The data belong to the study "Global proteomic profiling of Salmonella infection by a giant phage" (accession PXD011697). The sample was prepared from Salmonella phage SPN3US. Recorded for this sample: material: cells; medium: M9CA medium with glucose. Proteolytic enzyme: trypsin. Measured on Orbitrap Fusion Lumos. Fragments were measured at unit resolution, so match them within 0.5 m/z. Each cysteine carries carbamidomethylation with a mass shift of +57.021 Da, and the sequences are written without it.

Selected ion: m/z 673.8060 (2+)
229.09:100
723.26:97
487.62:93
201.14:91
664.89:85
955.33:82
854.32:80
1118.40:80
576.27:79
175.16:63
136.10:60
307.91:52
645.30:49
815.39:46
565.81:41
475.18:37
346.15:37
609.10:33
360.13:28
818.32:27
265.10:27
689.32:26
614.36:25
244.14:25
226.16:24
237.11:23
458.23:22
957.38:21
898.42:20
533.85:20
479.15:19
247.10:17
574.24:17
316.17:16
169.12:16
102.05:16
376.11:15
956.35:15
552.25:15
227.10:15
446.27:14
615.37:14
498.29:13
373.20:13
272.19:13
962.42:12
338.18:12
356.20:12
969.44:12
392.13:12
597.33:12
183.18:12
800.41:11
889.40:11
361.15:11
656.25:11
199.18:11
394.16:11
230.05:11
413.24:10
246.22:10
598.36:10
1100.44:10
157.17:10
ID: VEYTMFTEGNR, probability 0.99
Mods: none
Formula: C58H87N15O20S
Calculated mass: 1345.5973 Da
Precursor mass error: +0.1 ppm
Bonds covered: 8 of 10
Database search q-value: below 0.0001
From protein: Uncharacterized protein (SPN3US_0263, G5DF06)
Location: 221-231
Taxon: Salmonella phage
Residues the ladder does not order: V1-E2, G9-N10
Ions assigned: 175.16 y1+, 346.15 y3+, 475.18 y4+, 576.27 y5+, 723.26 y6+, 854.32 y7+, 955.33 y8+, 1118.40 y9+, 229.09 b2+, 392.13 b3+, 1100.44 y9-H2O+, 201.14 a2+, 664.89 prec-H2O++, 136.10 Imm-Y, 956.35 y8+ isotope